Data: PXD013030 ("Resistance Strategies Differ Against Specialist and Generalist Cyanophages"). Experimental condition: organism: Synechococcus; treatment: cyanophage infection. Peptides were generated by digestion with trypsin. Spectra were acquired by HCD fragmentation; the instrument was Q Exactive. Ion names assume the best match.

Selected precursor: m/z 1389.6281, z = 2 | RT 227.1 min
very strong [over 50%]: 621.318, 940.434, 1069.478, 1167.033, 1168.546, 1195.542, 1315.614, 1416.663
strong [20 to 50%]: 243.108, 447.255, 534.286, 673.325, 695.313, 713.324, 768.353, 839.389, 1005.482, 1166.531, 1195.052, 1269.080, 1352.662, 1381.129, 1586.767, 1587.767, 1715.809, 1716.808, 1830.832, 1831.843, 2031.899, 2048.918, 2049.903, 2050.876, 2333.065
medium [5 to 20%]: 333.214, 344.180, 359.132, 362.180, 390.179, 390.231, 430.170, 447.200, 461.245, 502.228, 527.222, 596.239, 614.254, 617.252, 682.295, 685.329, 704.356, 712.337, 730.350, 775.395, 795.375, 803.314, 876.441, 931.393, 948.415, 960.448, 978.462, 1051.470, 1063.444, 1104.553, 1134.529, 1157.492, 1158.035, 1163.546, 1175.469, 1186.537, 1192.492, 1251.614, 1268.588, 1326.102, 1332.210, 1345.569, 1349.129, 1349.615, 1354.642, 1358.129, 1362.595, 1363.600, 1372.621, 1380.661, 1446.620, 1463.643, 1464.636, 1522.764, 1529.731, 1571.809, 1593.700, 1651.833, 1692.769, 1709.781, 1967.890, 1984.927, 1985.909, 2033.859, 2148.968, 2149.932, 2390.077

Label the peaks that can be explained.
243.11: b3; 333.21: y3; 362.18: a4; 390.18: b4; 390.23: y4; 430.17: b5-NH3; 447.20: b5; 447.26: y5; 502.23: internal PSVW[+31.9898]; 527.22: b6-NH3; 534.29: y6; 614.25: b7-NH3; 617.25: internal PSVW[+31.9898]D; 621.32: y7; 704.36: y8-CH4SO; 712.34: b8-H2O; 713.32: b8-NH3; 730.35: b8; 768.35: y8; 775.40: y9-CH4SO; 839.39: y9; 876.44: y10-CH4SO; 931.39: b9-NH3; 940.43: y10; 948.42: b9; 1005.48: y11-CH4SO; 1051.47: y11-H2O; 1063.44: b10; 1069.48: y11; 1104.55: y12-CH4SO; 1134.53: y22-CH4SO 2+; 1166.53: y22 2+; 1167.03: y22 2+ isotope; 1168.55: y12; 1175.47: b11-NH3; 1186.54: y23-NH3 2+; 1192.49: b11; 1195.05: y23 2+; 1251.61: y13-CH4SO; 1268.59: y24 2+; 1269.08: y24 2+ isotope; 1315.61: y13; 1345.57: b13-NH3; 1352.66: y14-CH4SO; 1362.60: b13; 1363.60: b13 isotope; 1381.13: p-NH3 2+; 1416.66: y14; 1446.62: b14-NH3; 1463.64: b14; 1464.64: b14 isotope; 1522.76: y16-CH4SO; 1529.73: y15; 1586.77: y16; 1587.77: y16 isotope; 1709.78: b16; 1715.81: y17; 1716.81: y17 isotope; 1830.83: y18; 1831.84: y18 isotope; 2031.90: y19-NH3; 2048.92: y19

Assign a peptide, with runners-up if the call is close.
AGNFGPSVW[+31.9898]DEGLTFVETAM[+15.9949]SSGGSVK
Estimated confidence: 90%

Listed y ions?
y3, y4, y5, y6, y7, y8, y9, y10, y11, y12, y13, y14, y15, y16, y17, y18, y19, y22, y23 and y24.

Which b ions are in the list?
b3, b4, b5, b8, b9, b10, b11, b13, b14 and b16.

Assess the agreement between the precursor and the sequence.
The calculated value is m/z 1389.6318, and the resulting error is -2.7 ppm.

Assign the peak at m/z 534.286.
m/z 534.286 is labelled y6, which refers to the last 6 residues (SGGSVK), charge 1+.